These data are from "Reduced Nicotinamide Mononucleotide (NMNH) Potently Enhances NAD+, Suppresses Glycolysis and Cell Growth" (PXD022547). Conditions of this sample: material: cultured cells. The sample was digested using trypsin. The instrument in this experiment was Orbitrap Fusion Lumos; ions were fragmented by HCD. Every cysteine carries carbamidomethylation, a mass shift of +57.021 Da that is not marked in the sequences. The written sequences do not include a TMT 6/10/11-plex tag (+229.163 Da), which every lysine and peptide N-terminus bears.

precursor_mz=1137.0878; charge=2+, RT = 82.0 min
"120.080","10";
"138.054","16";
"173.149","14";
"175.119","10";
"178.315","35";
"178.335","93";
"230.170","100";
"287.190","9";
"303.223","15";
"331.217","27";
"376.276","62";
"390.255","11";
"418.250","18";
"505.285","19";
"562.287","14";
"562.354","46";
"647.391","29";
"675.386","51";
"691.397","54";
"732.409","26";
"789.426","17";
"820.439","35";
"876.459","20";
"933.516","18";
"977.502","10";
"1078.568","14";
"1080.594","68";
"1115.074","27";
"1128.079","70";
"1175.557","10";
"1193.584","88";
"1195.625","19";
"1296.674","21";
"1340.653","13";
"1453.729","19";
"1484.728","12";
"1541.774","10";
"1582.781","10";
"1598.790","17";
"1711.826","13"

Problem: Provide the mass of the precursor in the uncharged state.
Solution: That works out to 2272.161 Da: (m/z − 1.00728) × 2.

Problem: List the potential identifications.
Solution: TSSGLGGSTTDFLEEWK
Confidence in the match: 0.99

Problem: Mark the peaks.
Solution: 230.170 tag ion, 1193.584 b(11), 1128.079 precursor-H2O++, 1080.594 y(6), 376.276 y(1), 691.397 y(3), 675.386 b(5), 562.354 y(2), 820.439 y(4), 647.391 a(5), 331.217 b(1), 732.409 b(6), 1296.674 y(8), 876.459 b(8), 1195.625 y(7), 505.285 b(3), 1453.729 b(13), 933.516 y(5), 418.250 b(2), 1598.790 y(12), 789.426 b(7), 303.223 a(1), 1078.568 b(10), 1340.653 b(12), 1711.826 b(15), 1484.728 y(10), 390.255 a(2), 1582.781 b(14), 1175.557 b(11)-H2O, 1541.774 y(11), 977.502 b(9), 120.080 imm F

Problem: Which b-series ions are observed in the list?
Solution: b1, b2, b3, b5, b6, b7, b8, b9, b10, b11, b12, b13, b14 and b15.

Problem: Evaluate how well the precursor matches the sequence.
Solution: Against the calculated m/z of 1137.0887, the error is -0.8 ppm.

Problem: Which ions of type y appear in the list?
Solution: y1, y2, y3, y4, y5, y6, y7, y8, y10, y11 and y12.